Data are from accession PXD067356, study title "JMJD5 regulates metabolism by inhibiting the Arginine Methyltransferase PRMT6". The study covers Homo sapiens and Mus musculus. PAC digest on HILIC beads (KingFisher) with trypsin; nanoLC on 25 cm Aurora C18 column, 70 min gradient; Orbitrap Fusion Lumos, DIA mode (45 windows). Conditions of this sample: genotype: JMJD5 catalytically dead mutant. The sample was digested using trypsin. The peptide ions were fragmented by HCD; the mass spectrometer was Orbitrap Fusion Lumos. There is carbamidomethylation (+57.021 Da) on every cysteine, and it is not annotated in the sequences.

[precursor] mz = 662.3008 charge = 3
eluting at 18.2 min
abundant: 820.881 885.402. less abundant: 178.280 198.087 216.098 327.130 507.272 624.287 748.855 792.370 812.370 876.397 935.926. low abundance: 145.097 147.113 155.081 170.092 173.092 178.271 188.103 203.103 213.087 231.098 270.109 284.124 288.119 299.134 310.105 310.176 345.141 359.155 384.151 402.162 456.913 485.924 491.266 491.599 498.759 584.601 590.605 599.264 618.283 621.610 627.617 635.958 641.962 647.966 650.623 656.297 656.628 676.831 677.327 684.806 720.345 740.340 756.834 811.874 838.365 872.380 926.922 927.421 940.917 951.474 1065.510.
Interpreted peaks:
- 147.113: y1 +K
- 310.176: y2 +Y
- 951.474: y9
- 1065.510: y11 +GG
- 676.831: y13^2 +MR
- 720.345: y14^2 +S
- 748.855: y15^2 +G
- 792.370: y16^2 +S
- 820.881: y17^2 +G
- 885.402: y18^2 +E
- 590.605: y18^3
- 935.926: y19^2 +T
- 624.287: y19^3
- 216.098: b2 +(+43.01)-AT
- 345.141: b3 +E
- 402.162: b4 +G
- 838.365: b18^2
- 740.340: y15-NH3^2
- 811.874: y17-H2O^2
- 812.370: y17-NH3^2
- 876.397: y18-H2O^2
- 926.922: y19-H2O^2
- 927.421: y19-NH3^2
- 198.087: b2-H2O
- 327.130: b3-H2O
- 384.151: b4-H2O
- 188.103: a2
- 656.297: prec-H2O^3
- 656.628: prec-NH3^3
- 203.103: int. TE-CO
- 213.087: int. TE-H2O
- 231.098: int. TE
- 270.109: int. TEG-H2O
- 288.119: int. TEG
- 677.327: y13^2 isotope
Leading candidate: (+43.01)-ATEGSGSMRGGGGGNAREYK
Posterior probability: 80%